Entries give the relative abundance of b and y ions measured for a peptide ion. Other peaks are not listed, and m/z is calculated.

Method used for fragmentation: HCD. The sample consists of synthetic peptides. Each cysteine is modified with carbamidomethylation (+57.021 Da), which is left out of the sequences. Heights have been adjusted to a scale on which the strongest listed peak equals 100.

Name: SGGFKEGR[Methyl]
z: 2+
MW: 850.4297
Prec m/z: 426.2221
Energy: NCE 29
Peak m/z  norm. int.  ion
145.061  27  b2+
189.135  13  y1+
202.082  18  b3+
325.685  4  y5++
503.294  100  y4+
650.362  17  y5+
663.310  3  b7+
707.383  23  y6+
764.405  10  y7+
$$$$

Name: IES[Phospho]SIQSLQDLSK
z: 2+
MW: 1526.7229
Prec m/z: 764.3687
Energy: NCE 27
Peak m/z  norm. int.  ion
147.113  13  y1+
234.145  32  y2+
243.134  38  b2+
347.229  15  y3+
410.132  14  b3+
462.256  25  y4+
497.164  5  b4+
516.290  2  y9++
590.314  39  y5+
610.248  8  b5+
643.305  3  y11++
703.398  28  y6+
707.827  6  y12++
738.307  8  b6+
790.430  99  y7+
825.339  3  b7+
918.489  100  y8+
938.423  2  b8+
1031.573  25  y9+
1066.482  5  b9+
1118.605  17  y10+
1181.509  4  b10+
1285.604  34  y11+
1294.593  3  b11+
1414.646  3  y12+
$$$$

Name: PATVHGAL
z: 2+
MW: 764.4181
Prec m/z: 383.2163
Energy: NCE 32
Peak m/z  norm. int.  ion
132.102  23  y1+
169.097  23  b2+
203.139  8  y2+
253.640  100  b5++
260.160  2  y3+
270.145  17  b3+
282.150  86  b6++
317.669  11  b7++
369.213  15  b4+
397.219  63  y4+
496.288  5  y5+
506.272  2  b5+
563.294  4  b6+
597.336  10  y6+
634.331  2  b7+
668.373  25  y7+
$$$$

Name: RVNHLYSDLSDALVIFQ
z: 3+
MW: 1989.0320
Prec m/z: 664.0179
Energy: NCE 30
Peak m/z  norm. int.  ion
147.076  37  y1+
294.145  38  y2+
407.229  3  y3+
493.246  7  b8++
507.279  1  b4+
549.788  4  b9++
593.304  3  b10++
620.363  4  b5+
650.818  54  b11++
686.336  100  b12++
742.878  37  b13++
783.426  4  b6+
792.412  12  b14++
848.954  2  b15++
985.485  2  b8+
1371.665  3  b12+
1484.749  2  b13+
$$$$

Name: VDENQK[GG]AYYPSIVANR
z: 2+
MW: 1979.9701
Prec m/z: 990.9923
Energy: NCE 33
Peak m/z  norm. int.  ion
175.119  8  y1+
215.103  6  b2+
289.162  5  y2+
344.145  5  b3+
360.199  15  y3+
458.188  8  b4+
459.267  17  y4+
572.352  3  y5+
586.247  11  b5+
659.383  6  y6+
756.436  100  y7+
828.385  5  b6+
899.422  3  b7+
919.500  56  y8+
1062.485  4  b8+
1082.563  58  y9+
1153.600  78  y10+
1225.548  2  b9+
1395.738  21  y11+
1523.797  3  y12+
$$$$

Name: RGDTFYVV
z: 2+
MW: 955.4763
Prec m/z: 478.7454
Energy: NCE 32
Peak m/z  norm. int.  ion
118.086  22  y1+
217.155  15  y2+
329.157  7  b3+
430.204  9  b4+
577.273  68  b5+
740.336  100  b6+
839.405  21  b7+
$$$$

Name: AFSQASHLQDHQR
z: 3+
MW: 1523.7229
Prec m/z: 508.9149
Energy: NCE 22
Peak m/z  norm. int.  ion
219.113  17  b2+
306.145  2  b3+
440.236  2  y3+
510.752  5  y8++
546.271  11  y9++
610.300  9  y10++
653.816  100  y11++
727.350  6  y12++
$$$$

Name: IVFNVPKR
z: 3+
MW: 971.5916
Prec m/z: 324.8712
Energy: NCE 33
Peak m/z  norm. int.  ion
175.119  55  y1+
200.637  2  y3++
213.160  4  b2+
303.214  5  y2+
380.727  7  y6++
400.267  100  y3+
499.335  37  y4+
613.378  77  y5+
760.446  26  y6+
$$$$

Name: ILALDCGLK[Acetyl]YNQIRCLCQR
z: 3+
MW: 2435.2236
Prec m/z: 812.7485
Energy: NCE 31
Peak m/z  norm. int.  ion
175.119  6  y1+
227.175  42  b2+
298.213  24  b3+
624.308  6  y9++
705.840  18  y10++
790.893  22  y11++
847.435  17  y12++
875.946  36  y13++
955.961  74  y14++
1013.474  91  y15++
1026.565  74  b9+
1070.016  48  y16++
1105.535  100  y17++
1162.077  15  y18++
$$$$

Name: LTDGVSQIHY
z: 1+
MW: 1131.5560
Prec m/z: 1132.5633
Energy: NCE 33
Peak m/z  norm. int.  ion
215.139  3  b2+
319.140  100  y2+
387.187  10  b4+
432.224  22  y3+
486.256  18  b5+
560.283  8  y4+
573.288  8  b6+
647.315  33  y5+
701.346  31  b7+
803.405  21  y7+
814.430  17  b8+
918.432  7  y8+
951.489  31  b9+
$$$$